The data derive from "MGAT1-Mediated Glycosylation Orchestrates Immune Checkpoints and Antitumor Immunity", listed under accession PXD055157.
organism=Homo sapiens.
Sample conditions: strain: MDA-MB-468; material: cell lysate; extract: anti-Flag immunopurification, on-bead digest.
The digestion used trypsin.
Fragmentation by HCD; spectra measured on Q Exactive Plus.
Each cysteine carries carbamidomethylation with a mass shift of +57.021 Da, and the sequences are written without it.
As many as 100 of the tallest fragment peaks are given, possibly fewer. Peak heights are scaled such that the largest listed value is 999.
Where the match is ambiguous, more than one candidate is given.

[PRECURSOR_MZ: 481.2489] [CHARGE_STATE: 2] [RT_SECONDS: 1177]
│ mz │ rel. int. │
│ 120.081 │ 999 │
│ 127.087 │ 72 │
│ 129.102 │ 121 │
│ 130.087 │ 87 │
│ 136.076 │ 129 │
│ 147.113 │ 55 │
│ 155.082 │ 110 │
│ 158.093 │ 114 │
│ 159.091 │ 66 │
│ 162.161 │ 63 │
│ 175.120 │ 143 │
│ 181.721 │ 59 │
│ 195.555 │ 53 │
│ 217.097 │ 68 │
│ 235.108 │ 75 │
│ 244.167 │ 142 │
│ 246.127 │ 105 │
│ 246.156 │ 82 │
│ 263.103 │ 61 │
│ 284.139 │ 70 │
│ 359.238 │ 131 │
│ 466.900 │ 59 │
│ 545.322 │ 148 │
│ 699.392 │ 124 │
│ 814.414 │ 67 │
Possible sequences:
1) FDGPWIAR: high
Theoretical neutral mass: 960.4818 Da | Bonds covered: 6 of 7 | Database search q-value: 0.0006 | Species: Homo sapiens | Observed mass: 960.483 Da | Stretches of unproven order: G3-P4
Fragment matches: 120.081 is imm. F, 127.087 is internal-GP-CO, 155.082 is internal-GP, 158.093 is y1-NH3, 159.091 is imm. W, 175.120 is y1, 235.108 is a2, 246.156 is y2, 263.103 is b2, 284.139 is internal-PW, 359.238 is y3, 545.322 is y4, 699.392 is y6, 814.414 is y7